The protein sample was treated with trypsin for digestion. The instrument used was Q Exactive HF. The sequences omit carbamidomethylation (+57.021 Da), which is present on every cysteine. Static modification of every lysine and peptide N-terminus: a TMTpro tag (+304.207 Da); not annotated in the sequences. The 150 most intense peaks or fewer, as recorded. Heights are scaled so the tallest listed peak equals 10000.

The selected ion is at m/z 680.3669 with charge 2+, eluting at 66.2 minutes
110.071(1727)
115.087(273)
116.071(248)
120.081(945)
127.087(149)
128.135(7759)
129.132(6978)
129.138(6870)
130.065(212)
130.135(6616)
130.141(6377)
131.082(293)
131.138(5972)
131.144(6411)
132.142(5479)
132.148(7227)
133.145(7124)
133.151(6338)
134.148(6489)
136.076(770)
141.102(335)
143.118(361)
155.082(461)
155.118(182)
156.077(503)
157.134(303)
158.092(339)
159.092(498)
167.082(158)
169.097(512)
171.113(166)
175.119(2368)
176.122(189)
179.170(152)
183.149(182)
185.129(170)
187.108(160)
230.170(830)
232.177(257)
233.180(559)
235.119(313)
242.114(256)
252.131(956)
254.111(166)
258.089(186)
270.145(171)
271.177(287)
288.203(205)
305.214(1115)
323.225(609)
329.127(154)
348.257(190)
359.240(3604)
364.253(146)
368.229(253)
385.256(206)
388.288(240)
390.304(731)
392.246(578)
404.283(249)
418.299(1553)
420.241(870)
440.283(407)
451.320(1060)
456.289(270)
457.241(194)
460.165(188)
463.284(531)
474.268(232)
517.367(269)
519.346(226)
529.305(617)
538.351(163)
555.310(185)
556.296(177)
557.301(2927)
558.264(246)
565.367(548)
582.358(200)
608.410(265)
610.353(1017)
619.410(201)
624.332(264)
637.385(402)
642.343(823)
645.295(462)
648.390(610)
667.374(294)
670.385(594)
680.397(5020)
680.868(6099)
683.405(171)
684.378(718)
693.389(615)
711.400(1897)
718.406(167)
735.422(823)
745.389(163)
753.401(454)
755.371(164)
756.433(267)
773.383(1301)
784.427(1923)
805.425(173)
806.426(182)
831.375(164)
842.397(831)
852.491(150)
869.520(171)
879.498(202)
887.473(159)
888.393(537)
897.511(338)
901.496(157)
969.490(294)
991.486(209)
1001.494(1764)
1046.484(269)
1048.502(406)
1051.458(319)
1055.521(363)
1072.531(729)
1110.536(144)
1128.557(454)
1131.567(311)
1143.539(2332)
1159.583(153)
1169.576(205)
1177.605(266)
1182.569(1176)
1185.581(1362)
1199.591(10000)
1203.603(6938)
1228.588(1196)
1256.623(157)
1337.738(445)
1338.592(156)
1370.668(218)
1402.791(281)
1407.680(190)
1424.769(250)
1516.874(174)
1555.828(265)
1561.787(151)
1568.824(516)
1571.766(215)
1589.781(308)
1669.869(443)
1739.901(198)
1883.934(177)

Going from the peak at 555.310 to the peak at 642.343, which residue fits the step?
Measured gap 87.033 versus residue mass 87.032: a match to serine (S).

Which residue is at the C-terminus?
Arginine (R).

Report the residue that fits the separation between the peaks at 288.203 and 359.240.
Measured gap 71.037 versus residue mass 71.037: a match to alanine (A).

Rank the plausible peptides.
SYSMLDAIR
Confidence: 99%
Also possible: none found

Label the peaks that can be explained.
128.135 reporter ion, 129.132 reporter ion, 129.138 reporter ion, 130.135 reporter ion, 130.141 reporter ion, 131.138 reporter ion, 131.144 reporter ion, 132.142 reporter ion, 132.148 reporter ion, 133.145 reporter ion, 133.151 reporter ion, 134.148 reporter ion, 136.076 imm. Y, 158.092 y1-NH3+, 175.119 y1+, 176.122 y1+ M+1, 271.177 y2-NH3+, 288.203 y2+, 305.214 whole tag, 359.240 y3+, 364.253 a1+, 392.246 b1+, 457.241 y4-NH3+, 474.268 y4+, 555.310 b2+, 624.332 b3-H2O+, 642.343 b3+, 745.389 a4+, 755.371 b4-H2O+, 773.383 b4+, 805.425 y7+, 1001.494 b6+, 1072.531 b7+

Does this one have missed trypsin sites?
There are none.